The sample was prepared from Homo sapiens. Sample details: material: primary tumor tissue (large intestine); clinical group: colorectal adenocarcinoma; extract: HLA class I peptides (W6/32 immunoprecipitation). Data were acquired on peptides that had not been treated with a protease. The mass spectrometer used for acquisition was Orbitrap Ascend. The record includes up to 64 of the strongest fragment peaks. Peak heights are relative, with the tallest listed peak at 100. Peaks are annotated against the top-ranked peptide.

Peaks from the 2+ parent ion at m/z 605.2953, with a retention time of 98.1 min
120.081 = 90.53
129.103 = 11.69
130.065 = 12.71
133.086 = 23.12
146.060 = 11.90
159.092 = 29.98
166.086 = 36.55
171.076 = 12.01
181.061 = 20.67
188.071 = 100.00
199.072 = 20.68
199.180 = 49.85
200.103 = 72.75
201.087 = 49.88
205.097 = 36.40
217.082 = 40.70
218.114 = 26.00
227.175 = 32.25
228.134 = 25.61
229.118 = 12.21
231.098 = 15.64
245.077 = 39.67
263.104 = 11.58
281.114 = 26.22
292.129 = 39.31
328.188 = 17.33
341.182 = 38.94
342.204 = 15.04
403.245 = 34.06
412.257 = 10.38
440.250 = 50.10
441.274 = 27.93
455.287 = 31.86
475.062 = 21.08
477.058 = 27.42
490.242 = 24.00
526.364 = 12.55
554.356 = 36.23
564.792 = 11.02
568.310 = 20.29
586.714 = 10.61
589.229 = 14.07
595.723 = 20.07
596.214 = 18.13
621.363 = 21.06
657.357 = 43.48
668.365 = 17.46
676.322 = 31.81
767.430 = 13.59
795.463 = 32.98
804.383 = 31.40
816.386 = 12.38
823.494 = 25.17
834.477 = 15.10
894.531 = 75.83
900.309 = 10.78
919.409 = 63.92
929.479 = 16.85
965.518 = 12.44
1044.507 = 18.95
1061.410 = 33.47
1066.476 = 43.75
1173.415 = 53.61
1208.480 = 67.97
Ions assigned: 120.08 Imm-F | 166.09 y1 | 217.08 a2 | 245.08 b2 | 263.10 y2-H2O | 281.11 y2 | 589.23 b5 | 621.36 y5 | 816.39 b7 | 834.48 y7 | 929.48 b8 | 965.52 y8 | 1044.51 b9
Best candidate: DEMNVKVLDF 99%
Modified residues: none
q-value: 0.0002
Taxon: Homo sapiens
Precursor neutral mass: 1208.576 Da
Order not fixed by the main ion series: D1-E2, N4-V5, K6-V7
Probable co-eluting peptide: AAFDQWREW, 2+, precursor 604.78. Ions: 205.10 y1 | 490.24 y3 | 676.32 y4 | 804.38 y5 | 919.41 y6 | 1066.48 y7